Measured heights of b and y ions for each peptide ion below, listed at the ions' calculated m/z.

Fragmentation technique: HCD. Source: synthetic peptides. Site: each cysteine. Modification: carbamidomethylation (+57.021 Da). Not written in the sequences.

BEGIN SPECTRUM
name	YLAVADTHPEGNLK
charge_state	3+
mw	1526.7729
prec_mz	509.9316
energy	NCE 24
* mass=147.113 relInt=125 annotation=y1
* mass=260.197 relInt=30 annotation=y2
* mass=277.155 relInt=2120 annotation=b2
* mass=329.182 relInt=76 annotation=y6++
* mass=348.192 relInt=626 annotation=b3
* mass=397.711 relInt=60 annotation=y7++
* mass=431.261 relInt=60 annotation=y4
* mass=436.219 relInt=25 annotation=b8++
* mass=447.260 relInt=110 annotation=b4
* mass=448.235 relInt=521 annotation=y8++
* mass=505.749 relInt=381 annotation=y9++
* mass=541.267 relInt=1847 annotation=y10++
* mass=549.267 relInt=32 annotation=b10++
* mass=590.801 relInt=1800 annotation=y11++
* mass=626.320 relInt=9999 annotation=y12++
* mass=633.324 relInt=131 annotation=b6
* mass=657.357 relInt=589 annotation=y6
* mass=682.862 relInt=958 annotation=y13++
* mass=794.416 relInt=80 annotation=y7
* mass=895.463 relInt=63 annotation=y8
* mass=1081.527 relInt=101 annotation=y10
END SPECTRUM

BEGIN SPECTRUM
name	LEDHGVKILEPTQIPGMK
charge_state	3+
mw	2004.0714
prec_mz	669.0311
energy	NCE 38
* mass=147.113 relInt=2702 annotation=y1
* mass=243.134 relInt=1809 annotation=b2
* mass=278.153 relInt=749 annotation=y2
* mass=335.175 relInt=1077 annotation=y3
* mass=358.161 relInt=179 annotation=b3
* mass=432.228 relInt=9999 annotation=y4
* mass=436.239 relInt=291 annotation=y8++
* mass=446.748 relInt=336 annotation=b8++
* mass=495.220 relInt=718 annotation=b4
* mass=545.312 relInt=879 annotation=y5
* mass=552.241 relInt=1302 annotation=b5
* mass=567.811 relInt=259 annotation=b10++
* mass=651.310 relInt=3444 annotation=b6
* mass=673.370 relInt=208 annotation=y6
* mass=774.418 relInt=840 annotation=y7
* mass=779.405 relInt=1265 annotation=b7
* mass=871.471 relInt=2309 annotation=y8
* mass=892.489 relInt=1037 annotation=b8
* mass=1000.513 relInt=233 annotation=y9
* mass=1134.615 relInt=346 annotation=b10
END SPECTRUM

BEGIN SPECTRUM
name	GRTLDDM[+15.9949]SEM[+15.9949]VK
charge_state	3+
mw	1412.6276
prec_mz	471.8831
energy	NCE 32
* mass=147.113 relInt=2549 annotation=y1
* mass=214.130 relInt=829 annotation=b2
* mass=246.181 relInt=1614 annotation=y2
* mass=272.148 relInt=183 annotation=b5++
* mass=305.149 relInt=221 annotation=y5++
* mass=315.178 relInt=1576 annotation=b3
* mass=329.661 relInt=446 annotation=b6++
* mass=393.217 relInt=2527 annotation=y3
* mass=403.179 relInt=243 annotation=b7++
* mass=428.262 relInt=2240 annotation=b4
* mass=522.259 relInt=2414 annotation=y4
* mass=543.289 relInt=6533 annotation=b5
* mass=609.291 relInt=5903 annotation=y5
* mass=658.315 relInt=9999 annotation=b6
* mass=756.327 relInt=150 annotation=y6
* mass=805.351 relInt=612 annotation=b7
END SPECTRUM

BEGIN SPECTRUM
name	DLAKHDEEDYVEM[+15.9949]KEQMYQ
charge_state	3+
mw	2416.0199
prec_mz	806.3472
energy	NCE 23
* mass=147.076 relInt=7084 annotation=y1
* mass=229.118 relInt=1213 annotation=b2
* mass=310.140 relInt=5302 annotation=y2
* mass=527.228 relInt=4289 annotation=b9++
* mass=608.759 relInt=8017 annotation=b10++
* mass=658.294 relInt=5766 annotation=b11++
* mass=722.815 relInt=3794 annotation=b12++
* mass=973.412 relInt=2805 annotation=y7
* mass=988.931 relInt=2246 annotation=b16++
* mass=1053.448 relInt=1472 annotation=b9
* mass=1054.451 relInt=9999 annotation=b17++
* mass=1094.962 relInt=1227 annotation=y17++
* mass=1102.454 relInt=4733 annotation=y8
* mass=1135.983 relInt=4585 annotation=b18++
* mass=1201.523 relInt=1472 annotation=y9
* mass=1216.512 relInt=1748 annotation=b10
END SPECTRUM

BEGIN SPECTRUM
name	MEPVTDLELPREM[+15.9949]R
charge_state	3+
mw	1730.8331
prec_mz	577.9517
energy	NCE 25
* mass=175.119 relInt=26 annotation=y1
* mass=261.090 relInt=2215 annotation=b2
* mass=322.154 relInt=152 annotation=y2
* mass=352.679 relInt=24 annotation=y5++
* mass=358.143 relInt=58 annotation=b3
* mass=409.221 relInt=184 annotation=y6++
* mass=457.212 relInt=32 annotation=b4
* mass=473.742 relInt=99 annotation=y7++
* mass=530.284 relInt=445 annotation=y8++
* mass=558.259 relInt=10 annotation=b5
* mass=587.798 relInt=387 annotation=y9++
* mass=638.322 relInt=3000 annotation=y10++
* mass=687.856 relInt=820 annotation=y11++
* mass=736.382 relInt=9999 annotation=y12++
* mass=800.904 relInt=409 annotation=y13++
* mass=817.435 relInt=36 annotation=y6
END SPECTRUM

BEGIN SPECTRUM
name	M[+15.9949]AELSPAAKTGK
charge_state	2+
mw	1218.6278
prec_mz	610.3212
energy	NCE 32
* mass=147.113 relInt=869 annotation=y1
* mass=204.134 relInt=1241 annotation=y2
* mass=219.080 relInt=8915 annotation=b2
* mass=305.182 relInt=1990 annotation=y3
* mass=336.706 relInt=451 annotation=y7++
* mass=348.122 relInt=8949 annotation=b3
* mass=433.277 relInt=1454 annotation=y4
* mass=461.206 relInt=2037 annotation=b4
* mass=501.285 relInt=629 annotation=y10++
* mass=504.314 relInt=850 annotation=y5
* mass=536.803 relInt=439 annotation=y11++
* mass=548.238 relInt=1753 annotation=b5
* mass=672.404 relInt=9999 annotation=y7
* mass=759.436 relInt=7709 annotation=y8
* mass=787.365 relInt=368 annotation=b8
* mass=872.520 relInt=6205 annotation=y9
* mass=1001.563 relInt=3537 annotation=y10
* mass=1016.508 relInt=560 annotation=b10
* mass=1072.600 relInt=1323 annotation=y11
END SPECTRUM

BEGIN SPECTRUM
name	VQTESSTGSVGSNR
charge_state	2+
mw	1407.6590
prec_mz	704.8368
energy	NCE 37
* mass=175.119 relInt=1091 annotation=y1
* mass=228.134 relInt=5234 annotation=b2
* mass=289.162 relInt=342 annotation=y2
* mass=329.182 relInt=981 annotation=b3
* mass=376.194 relInt=475 annotation=y3
* mass=433.215 relInt=2776 annotation=y4
* mass=458.225 relInt=191 annotation=b4
* mass=532.284 relInt=1040 annotation=y5
* mass=619.316 relInt=1310 annotation=y6
* mass=676.337 relInt=4150 annotation=y7
* mass=777.385 relInt=3396 annotation=y8
* mass=864.417 relInt=3535 annotation=y9
* mass=951.449 relInt=6611 annotation=y10
* mass=1080.492 relInt=3379 annotation=y11
* mass=1181.539 relInt=9999 annotation=y12
* mass=1309.598 relInt=149 annotation=y13
END SPECTRUM

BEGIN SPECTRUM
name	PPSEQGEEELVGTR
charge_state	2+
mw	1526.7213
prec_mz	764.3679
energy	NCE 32
* mass=175.119 relInt=1192 annotation=y1
* mass=195.113 relInt=669 annotation=b2
* mass=276.167 relInt=264 annotation=y2
* mass=282.145 relInt=810 annotation=b3
* mass=333.188 relInt=2595 annotation=y3
* mass=411.187 relInt=1671 annotation=b4
* mass=432.257 relInt=1256 annotation=y4
* mass=539.246 relInt=1030 annotation=b5
* mass=545.341 relInt=1764 annotation=y5
* mass=559.278 relInt=182 annotation=y10++
* mass=596.267 relInt=144 annotation=b6
* mass=623.799 relInt=57 annotation=y11++
* mass=667.315 relInt=161 annotation=y12++
* mass=674.383 relInt=1593 annotation=y6
* mass=715.842 relInt=9999 annotation=y13++
* mass=725.310 relInt=541 annotation=b7
* mass=803.426 relInt=2109 annotation=y7
* mass=854.353 relInt=646 annotation=b8
* mass=932.468 relInt=974 annotation=y8
* mass=983.395 relInt=982 annotation=b9
* mass=989.490 relInt=5004 annotation=y9
* mass=1096.479 relInt=558 annotation=b10
* mass=1117.548 relInt=2110 annotation=y10
* mass=1195.548 relInt=477 annotation=b11
* mass=1246.591 relInt=1433 annotation=y11
* mass=1252.569 relInt=110 annotation=b12
* mass=1333.623 relInt=2971 annotation=y12
* mass=1430.676 relInt=1971 annotation=y13
END SPECTRUM